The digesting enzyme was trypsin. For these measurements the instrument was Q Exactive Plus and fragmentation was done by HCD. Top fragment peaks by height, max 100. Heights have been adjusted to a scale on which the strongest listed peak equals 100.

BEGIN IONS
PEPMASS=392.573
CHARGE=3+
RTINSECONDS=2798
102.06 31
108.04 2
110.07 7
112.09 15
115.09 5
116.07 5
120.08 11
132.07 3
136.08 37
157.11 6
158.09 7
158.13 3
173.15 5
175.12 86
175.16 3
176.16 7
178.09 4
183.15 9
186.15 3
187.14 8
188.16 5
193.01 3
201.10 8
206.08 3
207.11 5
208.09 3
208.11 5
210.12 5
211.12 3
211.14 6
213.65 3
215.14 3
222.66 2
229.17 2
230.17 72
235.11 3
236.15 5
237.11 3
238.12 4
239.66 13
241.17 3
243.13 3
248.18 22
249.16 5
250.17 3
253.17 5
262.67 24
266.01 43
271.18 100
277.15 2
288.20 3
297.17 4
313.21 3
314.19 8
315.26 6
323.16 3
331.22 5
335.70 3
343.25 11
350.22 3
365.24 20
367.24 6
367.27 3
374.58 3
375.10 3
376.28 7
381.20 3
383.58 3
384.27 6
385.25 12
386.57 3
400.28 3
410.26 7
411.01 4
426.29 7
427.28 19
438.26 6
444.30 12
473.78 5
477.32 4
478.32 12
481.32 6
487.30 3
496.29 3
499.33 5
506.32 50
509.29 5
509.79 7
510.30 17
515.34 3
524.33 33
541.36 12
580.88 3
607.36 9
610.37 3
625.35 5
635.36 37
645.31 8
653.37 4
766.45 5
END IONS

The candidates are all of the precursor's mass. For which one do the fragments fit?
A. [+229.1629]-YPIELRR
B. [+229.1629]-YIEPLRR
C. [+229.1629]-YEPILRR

B, peptide [+229.1629]-YIEPLRR.

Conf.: 99%
Assigned peaks:
* 271.18 = y4 2+
* 175.12 = y1
* 230.17 = intact tag
* 506.32 = b2
* 136.08 = immonium Y
* 635.36 = b3
* 524.33 = y4-NH3
* 102.06 = immonium E
* 262.67 = y4-NH3 2+
* 365.24 = a1
* 427.28 = y3-NH3
* 112.09 = immonium R-NH3
* 444.30 = y3
* 478.32 = a2
* 541.36 = y4
* 607.36 = a3
* 183.15 = int(PL-CO)
* 314.19 = y2-NH3
* 158.09 = y1-NH3
* 426.29 = y3-H2O
* 157.11 = y1-H2O
* 211.14 = int(PL)
* 367.24 = int(PLR)
* 766.45 = y6-NH3
* 331.22 = y2
* 653.37 = y5-NH3
* 386.57 = precursor-H2O 3+
* 215.14 = int(IE-CO)
* 496.29 = int(EPLR)
* 313.21 = y2-H2O
* 335.70 = y5 2+
* 243.13 = int(IE)
* 222.66 = y3 2+